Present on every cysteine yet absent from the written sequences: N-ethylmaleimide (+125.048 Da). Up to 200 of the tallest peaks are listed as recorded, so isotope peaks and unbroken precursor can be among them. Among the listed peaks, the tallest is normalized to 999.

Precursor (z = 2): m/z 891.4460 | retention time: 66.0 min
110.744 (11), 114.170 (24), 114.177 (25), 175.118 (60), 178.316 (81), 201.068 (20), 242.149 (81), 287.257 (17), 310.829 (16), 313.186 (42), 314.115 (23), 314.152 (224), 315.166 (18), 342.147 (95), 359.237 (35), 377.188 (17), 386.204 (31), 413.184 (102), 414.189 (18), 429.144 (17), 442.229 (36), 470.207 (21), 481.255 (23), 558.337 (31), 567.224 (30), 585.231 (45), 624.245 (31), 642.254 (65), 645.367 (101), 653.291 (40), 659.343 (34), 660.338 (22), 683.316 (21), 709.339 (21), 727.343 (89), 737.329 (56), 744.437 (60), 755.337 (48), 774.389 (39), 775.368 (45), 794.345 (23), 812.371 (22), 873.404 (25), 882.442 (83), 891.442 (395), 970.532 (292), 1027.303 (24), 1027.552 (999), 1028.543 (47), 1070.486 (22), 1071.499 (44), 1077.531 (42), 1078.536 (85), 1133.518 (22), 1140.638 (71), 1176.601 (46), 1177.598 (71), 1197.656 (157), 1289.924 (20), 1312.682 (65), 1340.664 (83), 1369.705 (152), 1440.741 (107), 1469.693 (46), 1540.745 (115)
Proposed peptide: CLAGDGIGPEVSAQAIR
Match confidence: 0.99
PTMs: only the fixed ones
Chemical formula: C75H124N22O26S
Calculated monoisotopic mass: 1780.8778 Da
Matched intensity: 75%
Observed mass: 1780.877 Da
Peptide ends: one end was not made by the enzyme
Order not shown by the fragments: C1-L2, P9-E10, A13-Q14, A15-I16
Annotated peaks: [(175.118, "y_1"), (359.237, "y_3"), (558.337, "y_5"), (645.367, "y_6"), (744.437, "y_7"), (970.532, "y_9"), (1027.552, "y_10"), (1140.638, "y_11"), (1197.656, "y_12"), (1312.682, "y_13"), (1369.705, "y_14"), (1440.741, "y_15"), (342.147, "b_2"), (413.184, "b_3"), (470.207, "b_4"), (585.231, "b_5"), (642.254, "b_6"), (755.337, "b_7"), (812.371, "b_8"), (567.224, "b_5-18"), (624.245, "b_6-18"), (737.329, "b_7-18"), (794.345, "b_8-18"), (201.068, "a_1"), (314.152, "a_2"), (727.343, "a_7"), (882.442, "p-18^2"), (891.442, "p^2"), (242.149, "int LAG"), (313.186, "int QAI"), (386.204, "int VSAQ"), (414.189, "b_3 iso1")]

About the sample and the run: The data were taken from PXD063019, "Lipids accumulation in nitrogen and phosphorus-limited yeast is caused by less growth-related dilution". The study's record names Yarrowia lipolytica and Rhodotorula toruloides. The sample: strain: IFO0880; material: cells; method: label-free data-dependent acquisition, Orbitrap Fusion Lumos. Enzyme: trypsin. Precursor fragmentation: HCD.